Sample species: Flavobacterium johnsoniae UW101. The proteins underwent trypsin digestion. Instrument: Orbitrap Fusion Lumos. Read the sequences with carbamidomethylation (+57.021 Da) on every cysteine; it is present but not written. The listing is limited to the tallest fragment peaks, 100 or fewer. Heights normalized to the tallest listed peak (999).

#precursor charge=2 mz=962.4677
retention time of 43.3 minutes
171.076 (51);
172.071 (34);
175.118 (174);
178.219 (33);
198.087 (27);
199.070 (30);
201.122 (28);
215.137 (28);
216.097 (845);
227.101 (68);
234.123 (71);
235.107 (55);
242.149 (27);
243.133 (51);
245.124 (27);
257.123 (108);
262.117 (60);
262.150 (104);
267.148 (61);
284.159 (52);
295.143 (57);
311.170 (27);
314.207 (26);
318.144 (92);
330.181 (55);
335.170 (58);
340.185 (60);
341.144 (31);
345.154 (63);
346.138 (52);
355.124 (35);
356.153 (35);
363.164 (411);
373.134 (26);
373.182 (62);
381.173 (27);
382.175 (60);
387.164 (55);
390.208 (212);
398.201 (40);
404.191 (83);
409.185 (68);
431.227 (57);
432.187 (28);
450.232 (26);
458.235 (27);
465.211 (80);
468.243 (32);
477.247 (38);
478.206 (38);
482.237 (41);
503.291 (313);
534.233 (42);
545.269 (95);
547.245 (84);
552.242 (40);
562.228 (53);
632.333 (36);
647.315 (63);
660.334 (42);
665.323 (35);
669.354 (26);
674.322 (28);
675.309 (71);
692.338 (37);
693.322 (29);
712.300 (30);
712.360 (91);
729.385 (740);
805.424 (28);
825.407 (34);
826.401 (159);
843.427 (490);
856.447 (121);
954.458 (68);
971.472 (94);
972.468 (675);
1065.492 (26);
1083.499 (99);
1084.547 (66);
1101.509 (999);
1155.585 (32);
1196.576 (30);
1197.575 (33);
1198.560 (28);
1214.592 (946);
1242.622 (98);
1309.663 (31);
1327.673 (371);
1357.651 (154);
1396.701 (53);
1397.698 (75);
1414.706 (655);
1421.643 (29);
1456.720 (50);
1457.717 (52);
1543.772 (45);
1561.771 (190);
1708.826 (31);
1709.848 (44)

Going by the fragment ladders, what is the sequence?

The 2+ precursor at m/z 962.4677 corresponds to a neutral mass of 1922.921 Da.

y fragments, read from the C-terminus, starting with one water and one proton (19.018):
y1 175.118: +156.100 = R
y2 262.150: +87.032 = S
y3 390.208: +128.058 = Q
y4 503.291: +113.083 = L/I
y5 632.333: +129.042 = E
y6 729.385: +97.052 = P
y7 843.427: +114.042 = N
y8 972.468: +129.041 = E
y9 1101.509: +129.041 = E
y10 1214.592: +113.083 = L/I
y11 1327.673: +113.081 = L/I
y12 1414.706: +87.033 = S
y13 1561.771: +147.065 = F
Step from the final y ion to the whole peptide (MH+): 362.16 = an unresolved gap

b series, N-terminal residue first, counted from a proton (1.007):
b2 216.097: +215.090 = a gap consistent with N + T, or Q + S
b3 363.164: +147.067 = F
b? 1421.643: +1058.479 = an unresolved gap

Partial sequence: [215.090 Da]FFSLLEENPELQSR. L is written for L/I.

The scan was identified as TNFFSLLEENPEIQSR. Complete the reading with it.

215.090 = TN (calculated 215.091)
Calculated mass 1922.937 Da; observed 1922.921 Da.

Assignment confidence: 0.99
Marked peaks: 1101.509 -> y9, 1214.592 -> y10, 216.097 -> b2, 729.385 -> y6, 972.468 -> y8, 1414.706 -> y12, 843.427 -> y7, 363.164 -> b3, 1327.673 -> y11, 503.291 -> y4, 390.208 -> y3, 1561.771 -> y13, 175.118 -> y1, 826.401 -> y7-NH3, 262.150 -> y2, 1083.499 -> y9-H2O, 712.360 -> y6-NH3, 1397.698 -> y12-H2O iso1, 234.123 -> internal NF-CO, 409.185 -> internal NFF, 227.101 -> internal PE, 954.458 -> y8-H2O, 345.154 -> b3-H2O, 373.182 -> y3-NH3, 267.148 -> internal FF-CO, 262.117 -> internal NF, 382.175 -> internal FFS, 340.185 -> internal PEI, 335.170 -> a3, 295.143 -> internal FF, 235.107 -> internal FS, 1396.701 -> y12-H2O, 346.138 -> b3-NH3, 243.133 -> internal LE, 1543.772 -> y13-H2O, 692.338 -> b6-H2O, 632.333 -> y5, 355.124 -> internal EEN-H2O, 1197.575 -> y10-NH3, 468.243 -> internal PEIQ, 1309.663 -> y11-H2O, 341.144 -> internal ENP, 199.070 -> b2-NH3, 1196.576 -> y10-H2O, 693.322 -> b6-NH3, 1421.643 -> b12, 805.424 -> b7-H2O, 201.122 -> internal SL, 215.137 -> internal LE-CO, 198.087 -> b2-H2O, 242.149 -> internal IQ, 245.124 -> y2-NH3, 314.207 -> internal SLL, 373.134 -> internal EEN